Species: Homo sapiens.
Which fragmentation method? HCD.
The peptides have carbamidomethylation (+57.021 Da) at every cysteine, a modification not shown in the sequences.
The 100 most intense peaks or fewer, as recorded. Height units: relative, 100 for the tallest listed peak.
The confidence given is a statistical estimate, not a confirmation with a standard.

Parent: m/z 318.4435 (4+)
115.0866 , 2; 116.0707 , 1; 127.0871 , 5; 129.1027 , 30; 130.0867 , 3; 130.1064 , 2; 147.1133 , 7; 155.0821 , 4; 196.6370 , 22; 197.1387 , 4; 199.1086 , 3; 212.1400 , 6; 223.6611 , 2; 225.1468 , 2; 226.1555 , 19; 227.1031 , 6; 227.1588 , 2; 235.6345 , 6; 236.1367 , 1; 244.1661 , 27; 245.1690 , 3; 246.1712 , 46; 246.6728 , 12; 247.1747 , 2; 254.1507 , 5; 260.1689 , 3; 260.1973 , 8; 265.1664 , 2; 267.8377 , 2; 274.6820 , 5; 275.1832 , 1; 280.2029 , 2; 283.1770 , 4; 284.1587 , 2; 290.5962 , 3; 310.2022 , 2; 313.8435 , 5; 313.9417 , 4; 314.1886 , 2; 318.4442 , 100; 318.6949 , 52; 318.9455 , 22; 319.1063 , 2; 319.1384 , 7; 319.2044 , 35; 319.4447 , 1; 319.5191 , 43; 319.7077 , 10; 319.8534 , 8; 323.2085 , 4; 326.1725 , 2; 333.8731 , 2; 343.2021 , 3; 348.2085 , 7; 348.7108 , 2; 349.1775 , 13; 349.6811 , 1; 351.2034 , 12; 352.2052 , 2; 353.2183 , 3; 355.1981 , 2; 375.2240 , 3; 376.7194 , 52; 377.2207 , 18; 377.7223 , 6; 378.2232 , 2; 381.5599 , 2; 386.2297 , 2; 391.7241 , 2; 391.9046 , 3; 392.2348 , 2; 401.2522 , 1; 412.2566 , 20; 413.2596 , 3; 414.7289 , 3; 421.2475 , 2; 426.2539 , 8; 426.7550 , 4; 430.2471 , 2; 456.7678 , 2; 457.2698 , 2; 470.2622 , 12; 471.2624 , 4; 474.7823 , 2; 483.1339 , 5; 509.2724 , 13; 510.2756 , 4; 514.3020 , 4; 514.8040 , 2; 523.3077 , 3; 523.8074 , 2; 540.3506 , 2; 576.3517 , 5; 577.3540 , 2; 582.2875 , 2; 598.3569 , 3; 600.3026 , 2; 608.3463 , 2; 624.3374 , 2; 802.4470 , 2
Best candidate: PKPPVGPKPEPK
Chance of being right: 99%
Mods: none | Molecular formula: C60H99N15O15 | Mass error: +0.3 ppm | Cleavages seen: 10 of 11 | Protein: Signal-transducing adaptor protein 2 (STAP2, Q9UGK3) | Residues: 349-360 | Observed mass: 1269.745 Da | Residues whose order the peaks leave open: P9-E10
Annotation: {"147.1133": "y1", "244.1661": "y2", "470.2622": "y4", "235.6345": "y4++", "598.3569": "y5", "348.2085": "y6++", "376.7194": "y7++", "426.2539": "y8++", "474.7823": "y9++", "523.3077": "y10++", "391.9046": "y11+++", "226.1555": "b2", "323.2085": "b3", "260.1689": "b5++", "576.3517": "b6", "401.2522": "b8++", "267.8377": "b8+++", "514.3020": "b10++", "343.2021": "b10+++", "129.1027": "y1-H2O", "130.0867": "y1-NH3", "355.1981": "y3-H2O", "313.9417": "prec-H2O++++", "314.1886": "prec-NH3++++", "318.4442": "prec++++", "127.0871": "int GP-CO", "155.0821": "int GP", "199.1086": "int PE-CO", "227.1031": "int PE", "254.1507": "int PVG", "283.1770": "int GPK", "351.2034": "int PPVG", "130.1064": "y1-H2O isotope", "227.1588": "b2 isotope", "236.1367": "y4++ isotope", "245.1690": "y2 isotope", "318.6949": "prec++++ isotope", "318.9455": "prec++++ 2nd isotope", "348.7108": "y6++ isotope", "352.2052": "int PPVG isotope", "377.2207": "y7++ isotope", "377.7223": "y7++ 2nd isotope", "378.2232": "y7++ 3rd isotope", "426.7550": "y8++ isotope", "471.2624": "y4 isotope", "514.8040": "b10++ isotope", "523.8074": "y10++ isotope", "577.3540": "b6 isotope"}